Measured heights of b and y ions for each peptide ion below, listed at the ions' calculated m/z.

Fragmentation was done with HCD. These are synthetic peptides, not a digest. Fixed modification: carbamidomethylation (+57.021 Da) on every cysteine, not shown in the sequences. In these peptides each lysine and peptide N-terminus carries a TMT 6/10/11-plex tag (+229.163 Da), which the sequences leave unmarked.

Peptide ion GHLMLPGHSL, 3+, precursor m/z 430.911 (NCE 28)
BEGIN PEAKS
(935.533 4%) b7
(781.459 13%) b5
(754.392 5%) y7
(668.375 27%) b4
(623.351 21%) y6
(537.335 51%) b3
(510.267 71%) y5
(468.270 18%) b7^2+
(424.251 100%) b2
(413.214 3%) y4
(391.233 21%) b5^2+
(356.193 10%) y3
(334.691 41%) b4^2+
(287.192 7%) b1
(269.171 60%) b3^2+
(255.637 8%) y5^2+
(219.134 11%) y2
(212.629 13%) b2^2+
(132.102 4%) y1
(110.071 38%) Imm-H
END PEAKS

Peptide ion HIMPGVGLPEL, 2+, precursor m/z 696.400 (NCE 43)
BEGIN PEAKS
(1034.602 2%) b8
(921.518 15%) b7
(864.496 6%) b6
(765.428 17%) b5
(708.406 1%) b4
(611.354 82%) b3
(517.805 6%) b8^2+
(480.313 94%) b2
(461.263 2%) b7^2+
(383.218 12%) b5^2+
(367.229 100%) b1
(358.197 45%) y3
(261.145 8%) y2
(132.102 4%) y1
END PEAKS

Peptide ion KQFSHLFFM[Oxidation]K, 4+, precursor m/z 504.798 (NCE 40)
BEGIN PEAKS
(949.587 11%) b4
(930.532 2%) y5
(862.555 3%) b3
(817.448 4%) y4
(715.487 2%) b2
(673.903 2%) b7^2+
(670.380 10%) y3
(600.369 11%) b6^2+
(543.827 100%) b5^2+
(523.311 16%) y2
(475.297 91%) b4^2+
(431.781 30%) b3^2+
(400.582 3%) b6^3+
(376.276 33%) y1
(362.887 10%) b5^3+
(358.247 14%) b2^2+
(335.693 4%) y3^2+
(294.218 3%) b1^2+
(262.159 2%) y2^2+
END PEAKS

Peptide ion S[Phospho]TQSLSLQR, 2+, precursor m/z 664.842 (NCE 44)
BEGIN PEAKS
(932.516 10%) y8
(831.468 7%) y7
(713.307 2%) b4
(703.410 14%) y6
(626.275 6%) b3
(503.294 15%) y4
(416.262 8%) y3
(397.169 11%) b1
(303.178 13%) y2
(175.119 100%) y1
END PEAKS

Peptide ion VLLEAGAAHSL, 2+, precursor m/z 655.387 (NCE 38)
BEGIN PEAKS
(954.582 32%) b8
(883.545 31%) b7
(812.508 22%) b6
(755.486 8%) b5
(684.449 17%) b4
(626.326 1%) y7
(589.840 9%) b10^2+
(555.407 10%) b3
(546.324 9%) b9^2+
(442.323 12%) b2
(427.230 3%) y4
(356.193 19%) y3
(329.239 13%) b1
(219.134 3%) y2
(110.071 100%) Imm-H
END PEAKS

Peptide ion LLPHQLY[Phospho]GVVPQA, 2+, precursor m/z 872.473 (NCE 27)
BEGIN PEAKS
(1429.781 57%) b10
(1330.712 9%) b9
(1174.622 2%) b7
(931.593 2%) b6
(827.950 4%) b12^2+
(818.509 3%) b5
(715.394 47%) b10^2+
(690.450 3%) b4
(665.860 42%) b9^2+
(616.326 15%) b8^2+
(587.815 4%) b7^2+
(466.300 2%) b6^2+
(456.338 3%) b2
(414.235 8%) y4
(315.166 100%) y3
(218.114 4%) y2
END PEAKS

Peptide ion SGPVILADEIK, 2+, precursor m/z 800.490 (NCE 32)
BEGIN PEAKS
(1283.777 28%) y10
(1226.756 23%) y9
(1224.704 26%) b10
(1129.703 5%) y8
(1111.620 45%) b9
(1030.635 34%) y7
(982.577 82%) b8
(917.551 72%) y6
(867.550 25%) b7
(804.466 60%) y5
(796.513 51%) b6
(733.429 35%) y4
(683.429 84%) b5
(618.402 100%) y3
(613.882 1%) y9^2+
(570.345 60%) b4
(489.360 49%) y2
(471.276 4%) b3
(376.276 85%) y1
(374.224 38%) b2
(317.202 49%) b1
END PEAKS